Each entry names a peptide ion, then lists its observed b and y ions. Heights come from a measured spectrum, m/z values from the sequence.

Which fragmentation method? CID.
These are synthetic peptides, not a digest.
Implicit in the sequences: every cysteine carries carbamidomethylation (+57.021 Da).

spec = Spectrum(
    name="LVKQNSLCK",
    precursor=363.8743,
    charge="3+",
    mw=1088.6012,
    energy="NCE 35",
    peak_list=[(147.113, 25, "y1"), (171.131, 3, "b3 2+"), (213.160, 18, "b2"), (235.160, 16, "b4 2+"), (254.133, 4, "y4 2+"), (292.182, 15, "b5 2+"), (307.143, 11, "y2"), (311.155, 2, "y5 2+"), (335.698, 16, "b6 2+"), (341.255, 10, "b3"), (375.184, 2, "y6 2+"), (392.240, 2, "b7 2+"), (420.228, 20, "y3"), (439.232, 100, "y7 2+"), (469.313, 2, "b4"), (472.255, 3, "b8 2+"), (488.766, 95, "y8 2+"), (507.260, 6, "y4"), (749.361, 2, "y6")]
)

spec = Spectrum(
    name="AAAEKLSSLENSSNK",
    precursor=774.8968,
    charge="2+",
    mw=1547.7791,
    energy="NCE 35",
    peak_list=[(261.156, 2, "y2"), (343.161, 11, "b4"), (348.188, 3, "y3"), (435.220, 6, "y4"), (471.256, 8, "b5"), (549.263, 20, "y5"), (557.791, 2, "b11 2+"), (584.340, 41, "b6"), (601.307, 2, "b12 2+"), (603.820, 27, "y11 2+"), (668.341, 12, "y12 2+"), (671.372, 19, "b7"), (678.305, 21, "y6"), (703.860, 25, "y13 2+"), (739.378, 8, "y14 2+"), (758.404, 9, "b8"), (791.389, 13, "y7"), (871.488, 12, "b9"), (878.421, 37, "y8"), (965.453, 100, "y9"), (1000.531, 16, "b10"), (1078.537, 71, "y10"), (1114.574, 7, "b11"), (1201.606, 5, "b12"), (1206.632, 15, "y11"), (1288.638, 3, "b13"), (1335.675, 3, "y12"), (1402.681, 5, "b14"), (1406.712, 1, "y13")]
)

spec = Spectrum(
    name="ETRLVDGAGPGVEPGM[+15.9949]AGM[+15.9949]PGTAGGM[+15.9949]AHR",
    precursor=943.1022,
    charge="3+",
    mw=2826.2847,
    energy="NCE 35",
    peak_list=[(383.215, 3, "y3"), (485.730, 19, "y10 2+"), (527.270, 5, "b11 2+"), (559.247, 3, "y11 2+"), (576.804, 8, "b12 2+"), (587.272, 3, "y5"), (599.351, 5, "b5"), (623.277, 5, "y13 2+"), (641.325, 3, "b13 2+"), (644.293, 13, "y6"), (696.794, 8, "y14 2+"), (714.378, 56, "b6"), (715.330, 35, "y7"), (718.362, 2, "b15 2+"), (725.305, 2, "y15 2+"), (771.400, 13, "b7"), (773.832, 100, "y16 2+"), (791.880, 2, "b16 2+"), (816.378, 5, "y8"), (827.399, 3, "b17 2+"), (838.353, 14, "y17 2+"), (842.437, 21, "b8"), (855.909, 8, "b18 2+"), (873.400, 6, "y9"), (887.887, 2, "y18 2+"), (899.458, 22, "b9"), (916.398, 71, "y19 2+"), (929.427, 19, "b19 2+"), (964.924, 8, "y20 2+"), (970.452, 60, "y10"), (977.953, 2, "b20 2+"), (993.435, 22, "y21 2+"), (1028.953, 2, "y22 2+"), (1053.532, 6, "b11"), (1057.464, 62, "y23 2+"), (1092.507, 3, "b23 2+"), (1114.978, 6, "y24 2+"), (1117.488, 5, "y11"), (1149.528, 2, "b25 2+"), (1152.601, 25, "b12"), (1174.509, 8, "y12"), (1245.546, 6, "y13"), (1281.643, 73, "b13"), (1327.094, 10, "b28 2+"), (1449.603, 2, "y15"), (1546.656, 10, "y16"), (1582.753, 2, "b16"), (1675.698, 3, "y17"), (1710.812, 2, "b18"), (1857.847, 5, "b19")]
)

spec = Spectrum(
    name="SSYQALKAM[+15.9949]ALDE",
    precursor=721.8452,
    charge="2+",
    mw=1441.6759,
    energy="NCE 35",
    peak_list=[(263.087, 17, "y2"), (338.135, 2, "b3"), (376.171, 7, "y3"), (389.708, 1, "b7 2+"), (447.209, 18, "y4"), (466.193, 5, "b4"), (489.252, 2, "y9 2+"), (498.745, 1, "b9 2+"), (534.263, 20, "b10 2+"), (537.230, 11, "b5"), (553.282, 3, "y10 2+"), (590.805, 28, "b11 2+"), (594.244, 14, "y5"), (634.813, 17, "y11 2+"), (648.319, 100, "b12 2+"), (650.314, 33, "b6"), (665.281, 31, "y6"), (678.329, 7, "y12 2+"), (778.409, 10, "b7"), (793.376, 42, "y7"), (849.446, 15, "b8"), (906.460, 19, "y8"), (977.497, 19, "y9"), (996.482, 28, "b9"), (1067.519, 21, "b10"), (1105.556, 5, "y10"), (1180.603, 51, "b11"), (1295.630, 3, "b12")]
)

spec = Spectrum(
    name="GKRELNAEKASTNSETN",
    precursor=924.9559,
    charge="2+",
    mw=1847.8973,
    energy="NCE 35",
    peak_list=[(584.352, 9, "b5"), (643.347, 3, "b12 2+"), (698.394, 15, "b6"), (700.368, 20, "b13 2+"), (743.884, 7, "b14 2+"), (752.306, 9, "y7"), (754.347, 1, "y14 2+"), (769.432, 14, "b7"), (808.405, 88, "b15 2+"), (823.343, 19, "y8"), (832.398, 12, "y15 2+"), (858.929, 61, "b16 2+"), (898.474, 100, "b8"), (951.438, 23, "y9"), (1026.569, 59, "b9"), (1080.480, 9, "y10"), (1097.606, 47, "b10"), (1151.517, 4, "y11"), (1184.638, 12, "b11"), (1265.560, 5, "y12"), (1285.686, 5, "b12"), (1378.645, 3, "y13"), (1399.729, 3, "b13")]
)